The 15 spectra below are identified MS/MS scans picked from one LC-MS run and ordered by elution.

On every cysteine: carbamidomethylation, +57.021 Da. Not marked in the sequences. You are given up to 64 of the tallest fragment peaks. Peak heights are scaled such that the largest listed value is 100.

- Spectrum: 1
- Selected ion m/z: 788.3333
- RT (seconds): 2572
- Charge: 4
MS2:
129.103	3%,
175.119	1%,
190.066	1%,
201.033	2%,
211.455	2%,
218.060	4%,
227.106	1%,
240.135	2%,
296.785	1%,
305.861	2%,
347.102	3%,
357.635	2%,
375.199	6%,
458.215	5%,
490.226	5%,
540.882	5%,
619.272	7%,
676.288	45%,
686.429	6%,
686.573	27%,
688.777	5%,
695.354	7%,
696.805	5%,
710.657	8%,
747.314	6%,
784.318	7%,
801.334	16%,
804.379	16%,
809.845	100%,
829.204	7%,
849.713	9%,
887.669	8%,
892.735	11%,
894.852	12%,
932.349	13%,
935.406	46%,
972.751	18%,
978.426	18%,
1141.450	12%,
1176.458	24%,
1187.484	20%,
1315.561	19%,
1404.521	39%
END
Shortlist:
  GCEEENGREDVEKPEESNEEKGEDAER	90%
Chemical formula: C122H192N38O58S; Calculated monoisotopic mass: 3149.2963 Da; Backbone bonds with an ion: 12 of 26
Assigned peaks: 175.119 = y1, 375.199 = y3, 490.226 = y4, 619.272 = y5, 676.288 = y6, 804.379 = y7, 696.805 = y12++, 809.845 = y14++, 935.406 = y24+++, 978.426 = y25+++, 218.060 = b2, 347.102 = b3, 932.349 = b8, 1404.521 = b12, 458.215 = y8-H2O++, 801.334 = y14-NH3++, 190.066 = a2

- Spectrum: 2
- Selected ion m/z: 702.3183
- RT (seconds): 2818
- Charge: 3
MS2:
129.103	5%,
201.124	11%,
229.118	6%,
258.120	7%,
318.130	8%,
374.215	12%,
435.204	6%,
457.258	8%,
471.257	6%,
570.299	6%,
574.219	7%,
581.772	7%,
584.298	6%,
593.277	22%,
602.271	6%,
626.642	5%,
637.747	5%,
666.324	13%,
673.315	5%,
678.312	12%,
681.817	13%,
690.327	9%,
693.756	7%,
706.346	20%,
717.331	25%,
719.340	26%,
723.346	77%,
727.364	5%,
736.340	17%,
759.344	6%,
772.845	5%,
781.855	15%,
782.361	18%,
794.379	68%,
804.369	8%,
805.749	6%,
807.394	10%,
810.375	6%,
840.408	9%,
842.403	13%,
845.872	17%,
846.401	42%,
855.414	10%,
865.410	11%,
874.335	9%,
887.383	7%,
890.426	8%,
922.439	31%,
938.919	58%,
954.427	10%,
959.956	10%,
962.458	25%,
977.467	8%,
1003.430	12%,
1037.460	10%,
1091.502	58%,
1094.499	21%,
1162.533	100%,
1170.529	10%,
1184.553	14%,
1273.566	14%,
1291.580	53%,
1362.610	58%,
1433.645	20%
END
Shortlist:
  VEGEGAEAAEAEDKTEDQAR	99%
Chemical formula: C83H133N25O39; Calculated monoisotopic mass: 2103.9192 Da; Backbone bonds with an ion: 12 of 19
Assigned peaks: 374.215 = y3, 719.340 = y6, 962.458 = y8, 1091.502 = y9, 1162.533 = y10, 581.772 = y10++, 1291.580 = y11, 1362.610 = y12, 681.817 = y12++, 1433.645 = y13, 717.331 = y13++, 781.855 = y14++, 845.872 = y16++, 938.919 = y18++, 1003.430 = y19++, 229.118 = b2, 1273.566 = y11-H2O, 772.845 = y14-H2O++, 201.124 = a2, 782.361 = y14++ isotope

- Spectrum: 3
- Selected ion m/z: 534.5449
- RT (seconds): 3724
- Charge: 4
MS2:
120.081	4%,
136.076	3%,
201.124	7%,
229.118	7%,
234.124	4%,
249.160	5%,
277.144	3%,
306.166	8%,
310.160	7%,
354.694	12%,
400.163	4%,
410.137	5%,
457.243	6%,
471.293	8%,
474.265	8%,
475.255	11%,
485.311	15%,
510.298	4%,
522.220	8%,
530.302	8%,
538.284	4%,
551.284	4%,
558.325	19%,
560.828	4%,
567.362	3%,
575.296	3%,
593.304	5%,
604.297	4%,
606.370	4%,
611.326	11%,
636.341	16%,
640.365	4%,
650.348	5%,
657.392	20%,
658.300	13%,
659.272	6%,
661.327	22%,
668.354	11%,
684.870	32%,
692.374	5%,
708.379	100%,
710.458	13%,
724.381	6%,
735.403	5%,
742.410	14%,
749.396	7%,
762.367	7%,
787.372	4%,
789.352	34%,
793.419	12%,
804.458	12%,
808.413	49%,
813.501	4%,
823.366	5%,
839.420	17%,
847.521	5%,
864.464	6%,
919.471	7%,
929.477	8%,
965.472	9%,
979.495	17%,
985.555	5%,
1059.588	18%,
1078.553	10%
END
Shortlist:
  VSVEGPVVPPDPDHPKPQIK	90%
Chemical formula: C97H155N25O29; Calculated monoisotopic mass: 2134.1423 Da; Backbone bonds with an ion: 8 of 19
Assigned peaks: 485.311 = y4, 710.458 = y6, 847.521 = y7, 1059.588 = y9, 530.302 = y9++, 636.341 = y11++, 684.870 = y12++, 650.348 = y18+++, 668.354 = b7, 551.284 = b6-H2O, 929.477 = b18-H2O++, 640.365 = a7

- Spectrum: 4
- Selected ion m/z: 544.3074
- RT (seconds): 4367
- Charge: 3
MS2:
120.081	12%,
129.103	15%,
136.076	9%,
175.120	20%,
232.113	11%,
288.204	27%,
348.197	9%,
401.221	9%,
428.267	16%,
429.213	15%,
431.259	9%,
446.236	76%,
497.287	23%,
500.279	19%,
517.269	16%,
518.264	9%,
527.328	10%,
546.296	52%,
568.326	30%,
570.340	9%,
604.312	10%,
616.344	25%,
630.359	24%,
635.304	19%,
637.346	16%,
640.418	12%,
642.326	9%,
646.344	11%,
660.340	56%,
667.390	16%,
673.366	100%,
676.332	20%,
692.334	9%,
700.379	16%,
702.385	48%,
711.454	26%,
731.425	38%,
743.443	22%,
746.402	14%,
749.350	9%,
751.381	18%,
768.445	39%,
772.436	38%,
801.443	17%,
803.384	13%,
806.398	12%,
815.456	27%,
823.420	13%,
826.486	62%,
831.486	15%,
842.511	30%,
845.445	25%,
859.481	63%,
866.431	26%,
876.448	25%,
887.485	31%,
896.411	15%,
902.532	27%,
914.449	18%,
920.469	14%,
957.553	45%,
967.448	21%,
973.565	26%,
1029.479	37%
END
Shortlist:
  AQPHLLAQVGAVPSSR	90%
Chemical formula: C71H119N23O21; Calculated monoisotopic mass: 1629.8951 Da; Backbone bonds with an ion: 6 of 15
Assigned peaks: 175.120 = y1, 446.236 = y4, 616.344 = y6, 673.366 = y7, 772.436 = y8, 731.425 = b7, 859.481 = b8, 429.213 = y4-NH3, 831.486 = a8
Looks chimeric with: CVDALVPVGR/2 at m/z 543.29, with 428.267 = y4, 527.328 = y5, 640.418 = y6, 711.454 = y7, 826.486 = y8

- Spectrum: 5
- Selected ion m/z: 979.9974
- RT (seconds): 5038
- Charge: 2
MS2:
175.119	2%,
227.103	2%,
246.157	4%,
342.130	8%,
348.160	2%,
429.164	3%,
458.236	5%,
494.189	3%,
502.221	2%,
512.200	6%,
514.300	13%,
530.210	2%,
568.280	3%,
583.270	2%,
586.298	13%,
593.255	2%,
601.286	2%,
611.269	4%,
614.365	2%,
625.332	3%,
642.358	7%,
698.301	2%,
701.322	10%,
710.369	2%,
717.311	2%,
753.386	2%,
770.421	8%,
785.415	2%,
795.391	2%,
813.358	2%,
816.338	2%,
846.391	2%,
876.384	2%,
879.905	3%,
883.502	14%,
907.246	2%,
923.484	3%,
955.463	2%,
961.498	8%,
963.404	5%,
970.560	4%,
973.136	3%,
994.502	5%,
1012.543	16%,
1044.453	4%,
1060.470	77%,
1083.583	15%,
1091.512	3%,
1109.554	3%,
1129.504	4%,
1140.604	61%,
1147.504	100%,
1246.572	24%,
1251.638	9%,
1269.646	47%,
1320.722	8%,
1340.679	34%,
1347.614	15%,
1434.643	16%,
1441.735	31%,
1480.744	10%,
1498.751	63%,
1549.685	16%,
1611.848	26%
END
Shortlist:
  VTM[Oxidation]LGTAEGAELQQPLER	99%
Chemical formula: C82H139N23O30S; Calculated monoisotopic mass: 1957.9779 Da; Backbone bonds with an ion: 13 of 17
Assigned peaks: 175.119 = y1, 514.300 = y4, 642.358 = y5, 770.421 = y6, 883.502 = y7, 1012.543 = y8, 1083.583 = y9, 1140.604 = y10, 1269.646 = y11, 1340.679 = y12, 1441.735 = y13, 1498.751 = y14, 1611.848 = y15, 348.160 = b3, 625.332 = y5-NH3, 753.386 = y6-NH3, 1251.638 = y11-H2O, 1480.744 = y14-H2O
Looks chimeric with: ALPEDSTVSPFDDQPDAR/2 at m/z 980.45, with 246.157 = y2, 458.236 = y4, 586.298 = y5, 701.322 = y6, 1060.470 = y9, 1147.504 = y10, 1246.572 = y11, 1347.614 = y12, 1549.685 = y14

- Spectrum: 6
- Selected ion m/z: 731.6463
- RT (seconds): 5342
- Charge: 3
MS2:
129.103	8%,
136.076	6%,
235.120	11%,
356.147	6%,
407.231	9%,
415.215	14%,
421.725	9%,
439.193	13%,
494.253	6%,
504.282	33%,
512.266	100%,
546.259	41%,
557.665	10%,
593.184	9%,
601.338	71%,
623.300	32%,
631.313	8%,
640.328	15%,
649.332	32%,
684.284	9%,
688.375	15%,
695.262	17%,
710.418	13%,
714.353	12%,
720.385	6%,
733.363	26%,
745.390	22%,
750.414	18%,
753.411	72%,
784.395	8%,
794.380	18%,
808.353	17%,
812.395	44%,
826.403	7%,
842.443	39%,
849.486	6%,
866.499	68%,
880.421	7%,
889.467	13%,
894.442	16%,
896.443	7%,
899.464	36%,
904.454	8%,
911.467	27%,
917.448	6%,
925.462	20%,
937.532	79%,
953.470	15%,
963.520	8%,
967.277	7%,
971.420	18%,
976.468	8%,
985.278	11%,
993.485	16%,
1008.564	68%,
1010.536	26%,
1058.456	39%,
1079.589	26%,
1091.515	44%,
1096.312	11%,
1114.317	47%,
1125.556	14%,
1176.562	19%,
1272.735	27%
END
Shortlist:
  GSGCCCSSEEAAALLQPHMK	90%
Chemical formula: C86H141N27O32S4; Calculated monoisotopic mass: 2191.9119 Da; Backbone bonds with an ion: 9 of 19
Assigned peaks: 415.215 = y3, 512.266 = y4, 640.328 = y5, 753.411 = y6, 866.499 = y7, 937.532 = y8, 1008.564 = y9, 1079.589 = y10, 985.278 = b9, 1114.317 = b10, 129.103 = y1-H2O, 494.253 = y4-H2O, 623.300 = y5-NH3, 967.277 = b9-H2O, 1096.312 = b10-H2O
Looks chimeric with: HTEAPLYVVDKPVPEESEGPGSPPPYK/4 at m/z 730.62, with 407.231 = y3, 439.193 = b4, 504.282 = y4, 601.338 = y5, 649.332 = b6, 745.390 = y7, 812.395 = b7, 842.443 = y8, 899.464 = y9, 911.467 = b8, 1010.536 = b9, 1125.556 = b10

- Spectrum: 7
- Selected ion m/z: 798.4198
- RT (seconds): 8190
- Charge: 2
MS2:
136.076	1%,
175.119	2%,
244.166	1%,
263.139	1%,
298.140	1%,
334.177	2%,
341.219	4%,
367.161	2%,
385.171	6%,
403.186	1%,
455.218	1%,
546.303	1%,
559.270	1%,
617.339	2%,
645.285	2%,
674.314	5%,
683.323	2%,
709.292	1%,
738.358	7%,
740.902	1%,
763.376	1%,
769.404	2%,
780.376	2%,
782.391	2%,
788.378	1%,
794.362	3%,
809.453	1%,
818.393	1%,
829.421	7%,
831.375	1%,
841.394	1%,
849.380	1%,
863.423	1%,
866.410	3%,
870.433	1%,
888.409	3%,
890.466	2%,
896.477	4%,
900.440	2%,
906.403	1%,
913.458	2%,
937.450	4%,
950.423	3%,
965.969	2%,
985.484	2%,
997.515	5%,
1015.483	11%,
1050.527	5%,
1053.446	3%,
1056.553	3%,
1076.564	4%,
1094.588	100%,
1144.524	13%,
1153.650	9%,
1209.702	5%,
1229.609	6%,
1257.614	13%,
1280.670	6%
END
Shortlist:
  DSLSVPTSTYASVLR	99%
Chemical formula: C69H114N18O25; Calculated monoisotopic mass: 1594.8203 Da; Backbone bonds with an ion: 8 of 14
Assigned peaks: 175.119 = y1, 809.453 = y7, 896.477 = y8, 997.515 = y9, 1094.588 = y10, 1280.670 = y12, 740.902 = y14++, 403.186 = b4, 1076.564 = y10-H2O, 298.140 = b3-H2O, 385.171 = b4-H2O, 870.433 = b9-H2O, 136.076 = immonium Y

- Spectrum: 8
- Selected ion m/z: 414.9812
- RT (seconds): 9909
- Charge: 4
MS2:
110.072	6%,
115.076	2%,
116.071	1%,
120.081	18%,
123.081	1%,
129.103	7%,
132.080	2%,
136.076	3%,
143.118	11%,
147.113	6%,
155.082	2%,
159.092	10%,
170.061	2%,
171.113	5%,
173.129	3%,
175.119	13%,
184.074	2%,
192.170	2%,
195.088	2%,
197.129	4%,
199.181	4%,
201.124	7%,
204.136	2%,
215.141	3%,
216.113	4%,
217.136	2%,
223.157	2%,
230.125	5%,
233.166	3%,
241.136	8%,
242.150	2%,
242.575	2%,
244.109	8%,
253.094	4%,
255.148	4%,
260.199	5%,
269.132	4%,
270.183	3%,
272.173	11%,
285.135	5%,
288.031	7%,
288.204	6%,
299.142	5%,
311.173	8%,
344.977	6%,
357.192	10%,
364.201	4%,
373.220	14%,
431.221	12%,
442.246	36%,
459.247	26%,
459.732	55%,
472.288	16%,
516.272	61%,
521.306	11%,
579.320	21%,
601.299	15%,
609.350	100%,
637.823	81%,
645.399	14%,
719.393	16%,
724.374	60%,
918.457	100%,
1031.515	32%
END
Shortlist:
  VGILGWLGHDHVTPR	99%
Chemical formula: C76H117N23O19; Calculated monoisotopic mass: 1655.8896 Da; Backbone bonds with an ion: 11 of 14
Assigned peaks: 175.119 = y1, 272.173 = y2, 373.220 = y3, 472.288 = y4, 609.350 = y5, 724.374 = y6, 431.221 = y7++, 918.457 = y8, 459.732 = y8++, 516.272 = y9++, 637.823 = y11++, 270.183 = b3, 255.148 = y2-NH3, 129.103 = a2, 143.118 = internal GI-CO, 171.113 = internal GI, 173.129 = internal VT-CO, 195.088 = internal GH, 201.124 = internal VT, 216.113 = internal GW-CO, 244.109 = internal GW, 253.094 = internal HD, 357.192 = internal LGW, 110.072 = immonium H, 159.092 = immonium W

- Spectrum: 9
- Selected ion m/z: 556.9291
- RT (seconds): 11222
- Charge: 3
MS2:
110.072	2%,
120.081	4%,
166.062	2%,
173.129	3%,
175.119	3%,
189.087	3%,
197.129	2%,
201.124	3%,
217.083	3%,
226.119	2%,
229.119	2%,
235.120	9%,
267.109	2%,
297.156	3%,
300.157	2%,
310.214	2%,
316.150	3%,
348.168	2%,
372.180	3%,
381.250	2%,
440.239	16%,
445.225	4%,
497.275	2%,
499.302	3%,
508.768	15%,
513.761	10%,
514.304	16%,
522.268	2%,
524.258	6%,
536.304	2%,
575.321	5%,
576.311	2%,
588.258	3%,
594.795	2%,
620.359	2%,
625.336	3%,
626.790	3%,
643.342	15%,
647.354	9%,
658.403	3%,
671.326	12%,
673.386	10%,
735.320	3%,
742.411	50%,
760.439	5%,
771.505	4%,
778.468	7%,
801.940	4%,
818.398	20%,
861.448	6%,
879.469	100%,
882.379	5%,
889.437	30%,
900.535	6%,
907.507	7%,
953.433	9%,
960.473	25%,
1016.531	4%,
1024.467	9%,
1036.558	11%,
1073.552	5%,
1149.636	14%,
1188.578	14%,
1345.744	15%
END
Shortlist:
  SETVDLAAFFHEM[Oxidation]R	90%
Chemical formula: C73H109N19O24S; Calculated monoisotopic mass: 1667.7614 Da; Backbone bonds with an ion: 8 of 13
Assigned peaks: 175.119 = y1, 588.258 = y4, 735.320 = y5, 882.379 = y6, 953.433 = y7, 1024.467 = y8, 626.790 = y10++, 217.083 = b2, 524.258 = y4-CH4SO, 671.326 = y5-CH4SO, 818.398 = y6-CH4SO, 889.437 = y7-CH4SO, 960.473 = y8-CH4SO, 1073.552 = y9-CH4SO, 1188.578 = y10-CH4SO, 594.795 = y10-CH4SO++, 189.087 = a2, 110.072 = immonium H, 120.081 = immonium F
Looks chimeric with: EHPVLALPGAPAQFPVLEEHRPLQK/5 at m/z 555.51, with 267.109 = b2, 576.311 = b5, 647.354 = b6, 760.439 = b7, 778.468 = y6, 907.507 = y7, 1036.558 = y8, 1149.636 = y9

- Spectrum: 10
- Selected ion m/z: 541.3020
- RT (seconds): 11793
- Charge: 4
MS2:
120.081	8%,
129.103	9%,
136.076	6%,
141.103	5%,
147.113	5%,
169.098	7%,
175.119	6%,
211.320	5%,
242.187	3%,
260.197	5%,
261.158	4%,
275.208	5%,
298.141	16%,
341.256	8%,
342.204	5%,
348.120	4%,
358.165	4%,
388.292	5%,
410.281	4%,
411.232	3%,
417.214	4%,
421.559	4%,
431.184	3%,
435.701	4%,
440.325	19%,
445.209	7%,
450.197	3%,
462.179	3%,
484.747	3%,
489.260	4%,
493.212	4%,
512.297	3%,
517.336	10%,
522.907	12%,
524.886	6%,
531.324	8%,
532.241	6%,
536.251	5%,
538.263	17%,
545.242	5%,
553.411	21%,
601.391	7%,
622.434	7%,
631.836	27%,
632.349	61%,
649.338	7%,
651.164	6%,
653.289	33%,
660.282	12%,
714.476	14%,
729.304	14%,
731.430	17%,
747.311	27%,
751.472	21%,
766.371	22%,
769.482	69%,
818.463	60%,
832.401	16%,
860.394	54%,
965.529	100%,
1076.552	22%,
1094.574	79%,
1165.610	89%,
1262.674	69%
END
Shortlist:
  KLVVLSEMPAEFSVDELKK	99%
Chemical formula: C98H164N22O30S; Calculated monoisotopic mass: 2161.1704 Da; Backbone bonds with an ion: 15 of 18
Assigned peaks: 147.113 = y1, 275.208 = y2, 388.292 = y3, 517.336 = y4, 731.430 = y6, 818.463 = y7, 965.529 = y8, 1094.574 = y9, 1165.610 = y10, 1262.674 = y11, 631.836 = y11++, 421.559 = y11+++, 242.187 = b2, 341.256 = b3, 440.325 = b4, 553.411 = b5, 769.482 = b7, 129.103 = y1-H2O, 622.434 = b6-H2O, 751.472 = b7-H2O, 141.103 = internal PA-CO, 169.098 = internal PA, 298.141 = internal PAE, 348.120 = internal SEM, 445.209 = internal PAEF, 532.241 = internal PAEFS, 120.081 = immonium F

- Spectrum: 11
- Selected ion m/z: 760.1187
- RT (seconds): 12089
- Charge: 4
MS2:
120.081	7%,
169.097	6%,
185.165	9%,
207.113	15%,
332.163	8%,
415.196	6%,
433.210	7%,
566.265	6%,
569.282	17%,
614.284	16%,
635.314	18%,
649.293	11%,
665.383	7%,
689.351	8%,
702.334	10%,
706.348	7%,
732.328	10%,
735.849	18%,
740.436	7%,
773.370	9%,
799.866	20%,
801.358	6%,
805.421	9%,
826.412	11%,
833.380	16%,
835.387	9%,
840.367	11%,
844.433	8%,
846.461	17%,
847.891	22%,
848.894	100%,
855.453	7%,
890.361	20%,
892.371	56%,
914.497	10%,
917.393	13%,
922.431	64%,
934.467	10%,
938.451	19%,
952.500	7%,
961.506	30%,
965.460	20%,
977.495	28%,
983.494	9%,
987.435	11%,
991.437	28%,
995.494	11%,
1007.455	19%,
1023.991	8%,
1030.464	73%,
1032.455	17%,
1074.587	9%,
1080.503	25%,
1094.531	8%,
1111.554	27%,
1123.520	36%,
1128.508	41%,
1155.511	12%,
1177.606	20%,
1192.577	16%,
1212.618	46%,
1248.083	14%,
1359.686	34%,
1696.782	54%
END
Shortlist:
  VLPAYTFSVSEFPEKDVHVCYYCVK	90%
Chemical formula: C141H205N31O40S2; Calculated monoisotopic mass: 3036.4402 Da; Backbone bonds with an ion: 11 of 24
Assigned peaks: 569.282 = y4, 732.328 = y5, 892.371 = y6, 991.437 = y7, 1128.508 = y8, 614.284 = y9++, 735.849 = y11++, 1696.782 = y13, 848.894 = y13++, 566.265 = y13+++, 922.431 = y14++, 1030.464 = y16++, 1123.520 = y18++, 185.165 = a2, 169.097 = internal PA, 332.163 = internal PAY, 433.210 = internal PAYT, 706.348 = internal PEKDVH, 120.081 = immonium F

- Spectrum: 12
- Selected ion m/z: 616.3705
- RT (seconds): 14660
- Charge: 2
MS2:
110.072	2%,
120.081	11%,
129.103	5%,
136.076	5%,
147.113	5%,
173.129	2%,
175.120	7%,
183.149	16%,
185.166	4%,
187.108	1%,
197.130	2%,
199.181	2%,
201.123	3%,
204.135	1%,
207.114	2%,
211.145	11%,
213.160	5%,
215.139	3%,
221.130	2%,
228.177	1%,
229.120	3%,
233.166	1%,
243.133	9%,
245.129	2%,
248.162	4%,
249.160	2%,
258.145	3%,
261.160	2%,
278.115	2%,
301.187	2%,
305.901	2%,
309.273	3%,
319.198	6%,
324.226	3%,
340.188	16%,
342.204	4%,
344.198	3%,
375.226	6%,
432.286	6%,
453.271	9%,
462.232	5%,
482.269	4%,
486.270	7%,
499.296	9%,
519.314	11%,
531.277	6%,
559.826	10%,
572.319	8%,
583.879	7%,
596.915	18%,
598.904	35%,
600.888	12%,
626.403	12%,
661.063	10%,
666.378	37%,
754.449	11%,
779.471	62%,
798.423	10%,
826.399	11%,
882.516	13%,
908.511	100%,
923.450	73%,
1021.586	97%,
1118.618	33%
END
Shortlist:
  LPLELFSLATK	99%
Chemical formula: C59H98N12O16; Calculated monoisotopic mass: 1230.7224 Da; Backbone bonds with an ion: 10 of 10
Assigned peaks: 147.113 = y1, 248.162 = y2, 319.198 = y3, 432.286 = y4, 519.314 = y5, 666.378 = y6, 779.471 = y7, 908.511 = y8, 1021.586 = y9, 559.826 = y10++, 211.145 = b2, 324.226 = b3, 453.271 = b4, 129.103 = y1-H2O, 301.187 = y3-H2O, 183.149 = a2, 173.129 = internal SL-CO, 201.123 = internal SL, 215.139 = internal LE-CO, 233.166 = internal LF-CO, 243.133 = internal LE, 261.160 = internal LF, 340.188 = internal PLE, 120.081 = immonium F

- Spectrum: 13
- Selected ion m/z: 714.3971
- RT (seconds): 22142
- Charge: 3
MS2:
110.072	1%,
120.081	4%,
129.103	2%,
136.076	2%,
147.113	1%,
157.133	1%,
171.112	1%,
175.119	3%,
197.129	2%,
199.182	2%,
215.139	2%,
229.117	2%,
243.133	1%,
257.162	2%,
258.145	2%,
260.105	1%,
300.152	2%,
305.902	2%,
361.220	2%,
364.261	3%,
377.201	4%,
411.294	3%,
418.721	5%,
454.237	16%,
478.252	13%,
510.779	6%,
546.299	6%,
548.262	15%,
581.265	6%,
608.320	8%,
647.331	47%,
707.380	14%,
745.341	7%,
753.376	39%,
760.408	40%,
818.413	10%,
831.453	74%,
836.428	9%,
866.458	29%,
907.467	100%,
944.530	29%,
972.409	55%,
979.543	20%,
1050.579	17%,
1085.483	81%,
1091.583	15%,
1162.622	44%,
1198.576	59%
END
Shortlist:
  TQGHALVEALAAILFQTTEK	99%
Chemical formula: C96H157N25O30; Calculated monoisotopic mass: 2140.1528 Da; Backbone bonds with an ion: 12 of 19
Assigned peaks: 147.113 = y1, 377.201 = y3, 478.252 = y4, 753.376 = y6, 866.458 = y7, 979.543 = y8, 1050.579 = y9, 608.320 = b6, 707.380 = b7, 836.428 = b8, 418.721 = b8++, 907.467 = b9, 454.237 = b9++, 510.779 = b10++, 1091.583 = b11, 546.299 = b11++, 1162.622 = b12, 129.103 = y1-H2O, 258.145 = y2-H2O, 818.413 = b8-H2O, 229.117 = internal VE, 110.072 = immonium H, 120.081 = immonium F

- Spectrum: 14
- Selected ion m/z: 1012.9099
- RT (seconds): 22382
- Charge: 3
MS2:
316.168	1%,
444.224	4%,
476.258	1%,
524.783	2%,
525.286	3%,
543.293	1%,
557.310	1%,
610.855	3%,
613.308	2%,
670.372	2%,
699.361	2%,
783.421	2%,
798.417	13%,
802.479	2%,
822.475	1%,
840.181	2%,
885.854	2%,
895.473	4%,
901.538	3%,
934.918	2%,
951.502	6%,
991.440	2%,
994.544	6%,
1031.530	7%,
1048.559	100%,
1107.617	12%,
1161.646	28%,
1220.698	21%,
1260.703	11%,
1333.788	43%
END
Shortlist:
  VSFVVHEPVLLLPAFQVLPPAAVFQYR	90%
Chemical formula: C149H226N34O34; Calculated monoisotopic mass: 3035.7001 Da; Backbone bonds with an ion: 12 of 26
Assigned peaks: 613.308 = y4, 783.421 = y6, 951.502 = y8, 476.258 = y8++, 1048.559 = y9, 524.783 = y9++, 1161.646 = y10, 1260.703 = y11, 798.417 = b7, 895.473 = b8, 994.544 = b9, 1107.617 = b10, 1220.698 = b11, 610.855 = b11++, 1333.788 = b12, 1031.530 = y9-NH3, 316.168 = b3-H2O, 444.224 = internal PAFQ, 543.293 = internal PAFQV

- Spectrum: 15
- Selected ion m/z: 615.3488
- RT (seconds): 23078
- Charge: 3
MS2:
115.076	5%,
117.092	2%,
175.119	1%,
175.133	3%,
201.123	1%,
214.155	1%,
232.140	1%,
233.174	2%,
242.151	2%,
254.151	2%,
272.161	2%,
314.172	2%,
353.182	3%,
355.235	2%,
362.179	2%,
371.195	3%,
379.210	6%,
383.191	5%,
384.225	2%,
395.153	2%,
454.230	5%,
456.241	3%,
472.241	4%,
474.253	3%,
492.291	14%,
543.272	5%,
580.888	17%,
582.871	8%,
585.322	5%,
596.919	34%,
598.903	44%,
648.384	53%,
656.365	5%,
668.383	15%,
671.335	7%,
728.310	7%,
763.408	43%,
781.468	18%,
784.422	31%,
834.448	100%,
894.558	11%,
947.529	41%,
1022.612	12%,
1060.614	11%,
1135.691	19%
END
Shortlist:
  ISALEAAQIIADGVLFGR	99%
Chemical formula: C83H138N22O25; Calculated monoisotopic mass: 1843.0203 Da; Backbone bonds with an ion: 13 of 17
Assigned peaks: 175.119 = y1, 232.140 = y2, 379.210 = y3, 492.291 = y4, 648.384 = y6, 763.408 = y7, 834.448 = y8, 947.529 = y9, 1060.614 = y10, 201.123 = b2, 272.161 = b3, 585.322 = b6, 656.365 = b7, 784.422 = b8, 362.179 = y3-NH3, 254.151 = b3-H2O, 214.155 = internal QI-CO, 242.151 = internal QI, 314.172 = internal ALE, 355.235 = internal QII, 384.225 = internal AAQI

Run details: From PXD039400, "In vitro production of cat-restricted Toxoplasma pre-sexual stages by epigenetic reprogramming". The study covers Homo sapiens and Toxoplasma gondii RH. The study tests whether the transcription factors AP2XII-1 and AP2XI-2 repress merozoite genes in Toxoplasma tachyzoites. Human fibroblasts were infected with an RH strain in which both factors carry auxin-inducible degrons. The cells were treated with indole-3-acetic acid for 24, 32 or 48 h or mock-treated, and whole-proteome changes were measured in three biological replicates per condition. Sample conditions: strain: RH AP2XII-1 mAID / AP2XI-2 mAID; material: infected human foreskin fibroblast cells; genotype: AP2XII-1 and AP2XI-2 conditional double knockdown (auxin-inducible degron); treatment: indole-3-acetic acid (AP2 depletion); time: 48 h; medium: DMEM with 10% fetal bovine serum. Digestion enzyme: trypsin. MS instrument: Q Exactive HF.